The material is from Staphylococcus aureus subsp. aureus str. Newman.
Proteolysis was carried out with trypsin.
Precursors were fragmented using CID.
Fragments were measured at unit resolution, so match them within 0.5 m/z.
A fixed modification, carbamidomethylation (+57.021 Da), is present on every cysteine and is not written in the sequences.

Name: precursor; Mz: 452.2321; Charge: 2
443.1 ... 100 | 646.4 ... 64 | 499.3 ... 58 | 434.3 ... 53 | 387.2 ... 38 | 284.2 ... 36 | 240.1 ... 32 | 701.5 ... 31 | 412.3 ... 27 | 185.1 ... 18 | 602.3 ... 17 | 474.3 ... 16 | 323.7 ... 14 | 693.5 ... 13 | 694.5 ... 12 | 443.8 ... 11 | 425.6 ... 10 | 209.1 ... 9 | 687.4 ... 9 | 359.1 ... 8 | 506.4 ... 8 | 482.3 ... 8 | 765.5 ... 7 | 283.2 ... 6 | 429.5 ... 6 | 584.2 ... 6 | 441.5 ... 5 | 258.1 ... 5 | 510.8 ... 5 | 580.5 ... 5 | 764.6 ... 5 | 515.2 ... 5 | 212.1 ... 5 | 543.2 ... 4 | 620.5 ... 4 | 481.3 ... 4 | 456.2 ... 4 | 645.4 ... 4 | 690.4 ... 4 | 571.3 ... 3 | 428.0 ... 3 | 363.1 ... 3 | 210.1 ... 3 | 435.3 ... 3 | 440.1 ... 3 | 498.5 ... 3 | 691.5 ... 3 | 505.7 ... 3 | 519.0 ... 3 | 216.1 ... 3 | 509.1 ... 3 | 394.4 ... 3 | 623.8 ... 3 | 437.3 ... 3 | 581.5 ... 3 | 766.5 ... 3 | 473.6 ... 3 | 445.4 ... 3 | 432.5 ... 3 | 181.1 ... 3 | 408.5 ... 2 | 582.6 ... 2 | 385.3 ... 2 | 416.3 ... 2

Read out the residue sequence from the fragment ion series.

The 2+ precursor at m/z 452.2321 corresponds to a neutral mass of 902.450 Da.

y series | from C-terminus | start H2O + H+ (19.018):
y(n) 185.1: +166.1 = a gap, left open
y(n) 284.2: +99.1 = V
y(n) 412.3: +128.1 = K/Q
y(n) 499.3: +87.0 = S
y(n) 646.4: +147.1 = F
From the final y ion to the full peptide (MH+): 257.1 = a gap that may be A + W, or C(+57.02) + P, or E + K/Q, or R + T (this step gives no order)

These singly charged ions give only part of the sequence: <gap 257.1>FS(K/Q)V<gap 166.1>.

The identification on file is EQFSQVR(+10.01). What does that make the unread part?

The gap of 257.1 is EQ, calculated 257.101.
The gap of 166.1 is R(+10.01), calculated 166.109.
Total: 902.449 Da calculated, 902.450 Da from the precursor.

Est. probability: 0.99
Ion assignments: 185.1 -> y1 | 284.2 -> y2 | 412.3 -> y3 | 499.3 -> y4 | 646.4 -> y5 | 323.7 -> y5^2 | 258.1 -> b2 | 481.3 -> y4-H2O | 482.3 -> y4-NH3 | 240.1 -> b2-H2O | 387.2 -> b3-H2O | 474.3 -> b4-H2O | 602.3 -> b5-H2O | 443.1 -> precursor-H2O^2